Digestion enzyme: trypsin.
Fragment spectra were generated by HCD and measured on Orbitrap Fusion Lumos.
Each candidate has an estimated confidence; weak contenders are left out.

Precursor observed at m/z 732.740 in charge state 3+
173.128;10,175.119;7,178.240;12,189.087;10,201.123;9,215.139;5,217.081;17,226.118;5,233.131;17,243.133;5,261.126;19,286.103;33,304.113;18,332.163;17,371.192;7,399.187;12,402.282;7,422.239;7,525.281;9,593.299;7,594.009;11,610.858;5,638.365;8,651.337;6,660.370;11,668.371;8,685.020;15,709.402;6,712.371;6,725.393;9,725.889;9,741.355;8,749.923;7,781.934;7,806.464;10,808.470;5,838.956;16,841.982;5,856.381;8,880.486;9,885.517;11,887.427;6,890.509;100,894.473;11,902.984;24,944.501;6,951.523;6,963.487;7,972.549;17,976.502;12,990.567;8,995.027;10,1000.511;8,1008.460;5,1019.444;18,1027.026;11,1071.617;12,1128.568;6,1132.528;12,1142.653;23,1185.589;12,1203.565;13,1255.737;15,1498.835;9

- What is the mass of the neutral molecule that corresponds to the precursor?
  2195.198 Da, calculated as (m/z − 1.00728) × 3.

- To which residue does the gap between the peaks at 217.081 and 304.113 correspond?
  They sit 87.032 apart, and that matches serine (S) (residue mass 87.032).

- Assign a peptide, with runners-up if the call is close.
  SESIPALGWIAVSPKPGPYVK
Match confidence: confident
Other contenders: none found

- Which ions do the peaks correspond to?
  173.128 int SI-CO | 189.087 a2 | 201.123 int SI | 217.081 b2 | 286.103 b3-H2O | 304.113 b3 | 399.187 b4-H2O | 525.281 int PALGW | 638.365 int PALGWI | 660.370 y6 | 749.923 y14++ | 806.464 y15++ | 841.982 y16++ | 885.517 y8 | 890.509 y17++ | 972.549 y9 | 990.567 y19++ | 1071.617 y10 | 1142.653 y11 | 1255.737 y12 | 1498.835 y14

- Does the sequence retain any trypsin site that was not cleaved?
  Missed cleavages: none.